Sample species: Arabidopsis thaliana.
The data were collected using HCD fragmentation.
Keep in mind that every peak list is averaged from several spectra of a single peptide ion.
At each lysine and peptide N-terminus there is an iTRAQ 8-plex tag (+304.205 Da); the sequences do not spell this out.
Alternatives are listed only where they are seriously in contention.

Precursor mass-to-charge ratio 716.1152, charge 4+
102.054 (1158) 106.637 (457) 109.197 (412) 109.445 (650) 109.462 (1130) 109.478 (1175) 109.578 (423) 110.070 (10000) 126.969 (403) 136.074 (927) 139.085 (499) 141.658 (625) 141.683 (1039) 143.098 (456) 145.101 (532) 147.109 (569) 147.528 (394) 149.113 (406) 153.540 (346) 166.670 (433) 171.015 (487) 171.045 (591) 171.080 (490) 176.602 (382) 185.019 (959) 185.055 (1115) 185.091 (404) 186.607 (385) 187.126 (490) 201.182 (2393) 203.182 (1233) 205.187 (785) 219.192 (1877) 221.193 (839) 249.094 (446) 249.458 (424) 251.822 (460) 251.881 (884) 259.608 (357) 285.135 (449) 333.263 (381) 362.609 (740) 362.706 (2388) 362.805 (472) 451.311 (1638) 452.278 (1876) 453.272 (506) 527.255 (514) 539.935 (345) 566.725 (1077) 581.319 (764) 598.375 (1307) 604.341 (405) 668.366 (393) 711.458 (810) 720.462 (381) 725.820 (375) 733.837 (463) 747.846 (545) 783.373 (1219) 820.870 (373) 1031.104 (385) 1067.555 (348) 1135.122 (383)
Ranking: {"FESDETNGTAHFLEHMIFK": 0.90}
Mods: only the fixed ones
Molecular formula: C115[13C]14H193N31[15N]2O38S
Monoisotopic mass: 2860.4315 Da
Matched intensity: 35%
Bonds covered: 7 of 18
Protein match: Probable mitochondrial-processing peptidase subunit beta, mitochondrial (MPPbeta, Q42290)
Taxon: Arabidopsis thaliana
Stretches of unproven order: S3-D4, E5-F12, L13-M16
Fragment matches: 110.070 H immonium; 452.278 b1; 451.311 y1; 598.375 y2; 783.373 b4; 102.054 E immonium; 711.458 y3; 581.319 b2; 527.255 internal-HFLE; 820.870 b12^2+